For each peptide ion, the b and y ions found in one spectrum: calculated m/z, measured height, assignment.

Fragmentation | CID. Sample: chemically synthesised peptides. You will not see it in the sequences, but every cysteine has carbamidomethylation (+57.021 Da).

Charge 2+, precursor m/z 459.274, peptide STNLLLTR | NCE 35
[175.12, 13] (y1)
[189.09, 22] (b2)
[276.17, 50] (y2)
[303.13, 20] (b3)
[308.21, 1] (y5²⁺)
[365.23, 16] (y6²⁺)
[389.25, 80] (y3)
[416.21, 66] (b4)
[502.33, 100] (y4)
[529.30, 43] (b5)
[615.42, 30] (y5)
[642.38, 38] (b6)
[729.46, 72] (y6)
[743.43, 11] (b7)

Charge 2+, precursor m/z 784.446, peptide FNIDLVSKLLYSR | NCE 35
[262.12, 19] (b2)
[375.20, 4] (b3)
[425.21, 19] (y3)
[433.76, 2] (y7²⁺)
[483.29, 1] (y8²⁺)
[490.23, 16] (b4)
[538.30, 29] (y4)
[539.83, 15] (y9²⁺)
[572.34, 2] (b10²⁺)
[597.35, 16] (y10²⁺)
[603.31, 12] (b5)
[651.38, 44] (y5)
[653.87, 41] (b11²⁺)
[702.38, 16] (b6)
[710.91, 20] (y12²⁺)
[779.48, 11] (y6)
[789.41, 2] (b7)
[866.51, 100] (y7)
[917.51, 3] (b8)
[965.58, 65] (y8)
[1030.59, 15] (b9)
[1078.66, 34] (y9)
[1143.68, 11] (b10)
[1193.69, 40] (y10)
[1306.74, 14] (b11)
[1393.77, 2] (b12)

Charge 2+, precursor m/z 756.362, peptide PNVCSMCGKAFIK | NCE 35
[212.10, 6] (b2)
[260.20, 16] (y2)
[311.17, 34] (b3)
[332.21, 2] (y6²⁺)
[407.27, 23] (y3)
[412.23, 3] (y7²⁺)
[471.20, 28] (b4)
[477.75, 2] (y8²⁺)
[478.30, 39] (y4)
[517.71, 19] (b9²⁺)
[521.26, 4] (y9²⁺)
[553.23, 7] (b10²⁺)
[558.23, 11] (b5)
[601.28, 17] (y10²⁺)
[606.40, 8] (y5)
[626.77, 14] (b11²⁺)
[650.81, 83] (y11²⁺)
[663.42, 38] (y6)
[683.31, 17] (b12²⁺)
[689.27, 20] (b6)
[707.84, 66] (y12²⁺)
[823.45, 52] (y7)
[849.31, 19] (b7)
[906.33, 5] (b8)
[954.49, 40] (y8)
[1034.42, 29] (b9)
[1041.52, 96] (y9)
[1105.46, 27] (b10)
[1201.55, 100] (y10)
[1252.53, 44] (b11)
[1300.62, 43] (y11)
[1365.61, 46] (b12)
[1414.66, 4] (y12)

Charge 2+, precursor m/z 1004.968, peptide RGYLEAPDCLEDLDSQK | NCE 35
[362.20, 35] (y3)
[377.19, 3] (b3)
[477.23, 13] (y4)
[490.28, 9] (b4)
[588.28, 1] (b10²⁺)
[590.31, 46] (y5)
[619.32, 70] (b5)
[652.80, 2] (b11²⁺)
[690.36, 70] (b6)
[705.34, 25] (y6)
[710.31, 3] (b12²⁺)
[766.86, 3] (b13²⁺)
[787.41, 4] (b7)
[816.87, 7] (y14²⁺)
[824.37, 3] (b14²⁺)
[834.38, 12] (y7)
[867.89, 2] (b15²⁺)
[902.44, 100] (b8)
[931.91, 2] (b16²⁺)
[947.47, 6] (y8)
[1062.47, 14] (b9)
[1107.50, 60] (y9)
[1175.55, 20] (b10)
[1222.53, 5] (y10)
[1304.59, 43] (b11)
[1319.58, 38] (y11)
[1390.62, 26] (y12)
[1419.62, 76] (b12)
[1519.66, 3] (y13)
[1532.70, 21] (b13)
[1632.74, 2] (y14)
[1647.73, 59] (b14)
[1734.76, 8] (b15)
[1795.81, 1] (y15)
[1852.83, 2] (y16)
[1862.82, 8] (b16)

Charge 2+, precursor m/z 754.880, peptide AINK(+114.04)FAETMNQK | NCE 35
[275.17, 3] (y2)
[299.17, 3] (b3)
[375.68, 1] (y6²⁺)
[389.21, 22] (y3)
[444.73, 1] (b7²⁺)
[484.73, 2] (y8²⁺)
[520.25, 20] (y4)
[541.31, 22] (b4)
[560.78, 3] (b9²⁺)
[605.80, 19] (y9²⁺)
[621.30, 59] (y5)
[662.82, 100] (y10²⁺)
[681.83, 4] (b11²⁺)
[688.38, 35] (b5)
[719.36, 8] (y11²⁺)
[759.41, 2] (b6)
[821.38, 71] (y7)
[888.46, 28] (b7)
[968.45, 76] (y8)
[989.51, 11] (b8)
[1120.55, 18] (b9)
[1210.59, 10] (y9)
[1234.59, 7] (b10)
[1324.63, 5] (y10)
[1362.65, 8] (b11)

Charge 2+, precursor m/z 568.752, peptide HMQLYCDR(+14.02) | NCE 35
[189.13, 8] (y1)
[269.11, 47] (b2)
[304.16, 2] (y2)
[397.17, 6] (b3)
[464.19, 9] (y3)
[500.22, 8] (y7²⁺)
[510.25, 11] (b4)
[627.26, 25] (y4)
[673.31, 5] (b5)
[740.34, 39] (y5)
[833.34, 2] (b6)
[868.40, 100] (y6)
[948.37, 16] (b7)
[999.44, 36] (y7)

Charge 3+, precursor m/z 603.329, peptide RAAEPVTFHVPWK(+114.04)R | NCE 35
[350.70, 2] (y4²⁺)
[400.23, 2] (y5²⁺)
[417.26, 1] (y2)
[428.23, 8] (b4)
[468.76, 4] (y6²⁺)
[505.26, 71] (b9²⁺)
[525.28, 1] (b5)
[542.30, 3] (y7²⁺)
[554.80, 61] (b10²⁺)
[592.82, 2] (y8²⁺)
[624.35, 3] (b6)
[690.88, 7] (y10²⁺)
[700.39, 100] (y4)
[725.39, 6] (b7)
[790.92, 1] (y12²⁺)
[799.46, 15] (y5)
[817.43, 3] (b13²⁺)
[826.44, 2] (y13²⁺)
[872.46, 24] (b8)
[936.52, 4] (y6)
[1009.52, 2] (b9)
[1108.59, 1] (b10)

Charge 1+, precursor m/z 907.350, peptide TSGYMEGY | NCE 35
[368.15, 8] (y3)
[409.17, 8] (b4)
[499.19, 43] (y4)
[540.21, 43] (b5)
[662.25, 14] (y5)
[669.25, 100] (b6)
[719.27, 26] (y6)
[726.28, 51] (b7)
[806.30, 4] (y7)

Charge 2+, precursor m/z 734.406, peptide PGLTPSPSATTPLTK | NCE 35
[248.16, 1] (y2)
[268.17, 3] (b3)
[369.21, 18] (b4)
[458.30, 15] (y4)
[501.78, 2] (y10²⁺)
[550.30, 13] (y11²⁺)
[553.30, 3] (b6)
[559.34, 1] (y5)
[650.35, 1] (b7)
[660.39, 4] (y6)
[685.88, 9] (y14²⁺)
[808.42, 1] (b9)
[818.46, 1] (y8)
[909.47, 1] (b10)
[915.51, 12] (y9)
[1002.55, 4] (y10)
[1010.52, 3] (b11)
[1099.60, 100] (y11)
[1220.65, 1] (b13)
[1321.70, 1] (b14)

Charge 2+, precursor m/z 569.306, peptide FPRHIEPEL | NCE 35
[245.13, 2] (b2)
[261.14, 3] (y2)
[358.20, 63] (y3)
[390.71, 4] (b6²⁺)
[401.23, 2] (b3)
[439.24, 7] (b7²⁺)
[487.24, 6] (y4)
[495.77, 5] (y8²⁺)
[503.76, 28] (b8²⁺)
[538.29, 5] (b4)
[651.37, 15] (b5)
[737.38, 2] (y6)
[780.42, 100] (b6)
[893.48, 2] (y7)